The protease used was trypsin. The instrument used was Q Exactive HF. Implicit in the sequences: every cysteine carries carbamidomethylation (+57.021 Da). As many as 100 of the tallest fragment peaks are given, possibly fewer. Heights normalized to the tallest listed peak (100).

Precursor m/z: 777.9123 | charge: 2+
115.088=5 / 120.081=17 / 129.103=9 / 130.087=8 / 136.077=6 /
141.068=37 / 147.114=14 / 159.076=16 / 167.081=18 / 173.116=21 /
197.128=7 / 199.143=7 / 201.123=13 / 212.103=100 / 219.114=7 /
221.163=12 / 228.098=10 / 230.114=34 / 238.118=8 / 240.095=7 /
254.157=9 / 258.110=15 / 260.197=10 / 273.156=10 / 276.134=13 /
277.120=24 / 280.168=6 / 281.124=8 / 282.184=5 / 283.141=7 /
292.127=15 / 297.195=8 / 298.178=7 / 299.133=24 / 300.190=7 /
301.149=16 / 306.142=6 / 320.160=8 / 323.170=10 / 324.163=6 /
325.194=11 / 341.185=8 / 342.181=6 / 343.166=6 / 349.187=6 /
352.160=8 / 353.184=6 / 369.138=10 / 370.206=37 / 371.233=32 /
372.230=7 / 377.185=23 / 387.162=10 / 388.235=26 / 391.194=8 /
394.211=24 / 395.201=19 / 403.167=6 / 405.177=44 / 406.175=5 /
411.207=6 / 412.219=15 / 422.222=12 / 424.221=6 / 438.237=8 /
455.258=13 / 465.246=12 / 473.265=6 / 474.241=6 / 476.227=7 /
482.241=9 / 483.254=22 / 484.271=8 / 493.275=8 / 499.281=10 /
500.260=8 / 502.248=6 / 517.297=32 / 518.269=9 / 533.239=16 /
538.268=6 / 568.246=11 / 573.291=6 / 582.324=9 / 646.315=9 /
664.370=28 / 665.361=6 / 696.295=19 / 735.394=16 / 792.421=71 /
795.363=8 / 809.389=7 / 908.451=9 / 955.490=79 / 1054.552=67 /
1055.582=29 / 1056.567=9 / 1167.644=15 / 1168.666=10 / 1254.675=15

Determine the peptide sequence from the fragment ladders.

Precursor neutral mass is 1553.810 Da (m/z 777.9123, charge state 2+).

Series: y; read from: C-terminus; start: water plus a proton (19.018):
y1 147.114: +128.096 = K
y2 260.197: +113.083 = L/I
y4 517.297: +257.100 = possibly A + W, or C(+57.02) + P, or E + Q (order not shown)
y5 664.370: +147.073 = F
y6 735.394: +71.024 = A
y7 792.421: +57.027 = G
y8 955.490: +163.069 = Y
y9 1054.552: +99.062 = V
y10 1167.644: +113.092 = L/I
y11 1254.675: +87.031 = S
Last y ion to MH+: 300.14 = a gap, left open

b ladder from the N-terminus, baseline proton = 1.007:
b2 159.076: +158.069 = possibly A + S, or G + T (order not shown)
b3 230.114: +71.038 = A
b4 301.149: +71.035 = A

Putting the steps together: [158.069]AASLVYGAF[257.100]LK. This is not a full sequence. Leu and Ile weigh the same, so both are written L.

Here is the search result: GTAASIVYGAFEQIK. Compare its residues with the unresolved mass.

GT weighs 158.069, for the gap of 158.069.
EQ weighs 257.101, for the gap of 257.100.
Total: 1553.809 Da calculated, 1553.810 Da from the precursor.

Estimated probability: 0.99
Ions assigned: imm F = 120.08 | y1-H2O = 129.10 | y1-NH3 = 130.09 | imm Y = 136.08 | b2-H2O = 141.07 | y1 = 147.11 | b2 = 159.08 | SI internal = 201.12 | b3-H2O = 212.10 | AF internal = 219.11 | b3 = 230.11 | EQ internal = 258.11 | y2 = 260.20 | a4 = 273.16 | GAF internal = 276.13 | FE internal = 277.12 | b4-H2O = 283.14 | YGA internal = 292.13 | SIV internal = 300.19 | b4 = 301.15 | VYG internal = 320.16 | y3-NH3 = 371.23 | FEQ internal = 405.18 | b6-H2O = 483.25 | y4-H2O = 499.28 | y4 = 517.30 | b7-H2O = 582.32 | y5 = 664.37 | y6 = 735.39 | y7 = 792.42 | y8 = 955.49 | y9 = 1054.55 | y10 = 1167.64 | y11 = 1254.68